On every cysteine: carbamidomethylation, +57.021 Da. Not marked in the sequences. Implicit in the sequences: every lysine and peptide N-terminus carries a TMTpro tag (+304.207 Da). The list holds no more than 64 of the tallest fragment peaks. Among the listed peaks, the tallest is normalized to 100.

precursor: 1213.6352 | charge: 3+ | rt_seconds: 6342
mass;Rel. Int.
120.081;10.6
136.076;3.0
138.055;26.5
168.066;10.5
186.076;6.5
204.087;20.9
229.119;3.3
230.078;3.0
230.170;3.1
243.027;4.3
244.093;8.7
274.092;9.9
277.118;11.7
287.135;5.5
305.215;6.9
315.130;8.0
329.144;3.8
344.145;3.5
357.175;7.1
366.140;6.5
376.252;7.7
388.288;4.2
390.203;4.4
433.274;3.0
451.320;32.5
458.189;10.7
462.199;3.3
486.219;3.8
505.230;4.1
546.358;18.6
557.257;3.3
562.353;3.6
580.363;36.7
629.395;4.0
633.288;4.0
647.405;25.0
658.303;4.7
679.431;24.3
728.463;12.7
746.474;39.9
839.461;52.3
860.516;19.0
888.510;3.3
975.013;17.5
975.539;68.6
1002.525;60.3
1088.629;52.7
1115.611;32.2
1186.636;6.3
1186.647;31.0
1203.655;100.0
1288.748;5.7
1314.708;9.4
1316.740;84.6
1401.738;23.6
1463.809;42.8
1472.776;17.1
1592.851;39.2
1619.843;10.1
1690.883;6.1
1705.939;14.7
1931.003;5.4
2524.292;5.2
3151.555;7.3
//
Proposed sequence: AGLTVNDIDIFEINEAFASQALYCVEK
P(correct): 99%
Modified residues: only the fixed ones | Precursor error: +0.1 ppm | Matched intensity: 88% | Cleavages seen: 25 of 26 | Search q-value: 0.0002 | Neutral mass: 3637.884 Da | Order taken from the database: N14-E15
Labelled peaks: imm F = 120.081, imm Y = 136.076, int DI = 229.119, int ND = 230.078, int NE = 244.093, int FE = 277.118, int ASQ = 287.135, cleaved tag = 305.215, int NEA = 315.130, int VND = 329.144, int DID = 344.145, int EIN = 357.175, b1 = 376.252, int IFE = 390.203, b2 = 433.274, y1 = 451.320, int NDID = 458.189, int NEAF = 462.199, int EINE = 486.219, int DIFE = 505.230, b3 = 546.358, y2-H2O = 562.353, y2 = 580.363, b4-H2O = 629.395, b4 = 647.405, y3 = 679.431, b5-H2O = 728.463, b5 = 746.474, y4 = 839.461, b6 = 860.516, b7 = 975.539, y5 = 1002.525, b8 = 1088.629, y6 = 1115.611, b9-NH3 = 1186.636, y7 = 1186.647, b9 = 1203.655, a10 = 1288.748, y8 = 1314.708, b10 = 1316.740, y9 = 1401.738, b11 = 1463.809, y10 = 1472.776, b12 = 1592.851, y11 = 1619.843, y12 = 1690.883, b13 = 1705.939, b15-H2O = 1931.003, b21 = 2524.292

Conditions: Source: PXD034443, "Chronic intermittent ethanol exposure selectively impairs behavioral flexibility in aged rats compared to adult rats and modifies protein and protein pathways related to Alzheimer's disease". The sample was obtained from Rattus norvegicus. Experimental condition: material: hippocampus; time: aged (70 weeks old at start); tmt mix: ethanol gavage and water gavage rats; fraction: 4. The protease here was trypsin. MS instrument: Q Exactive HF.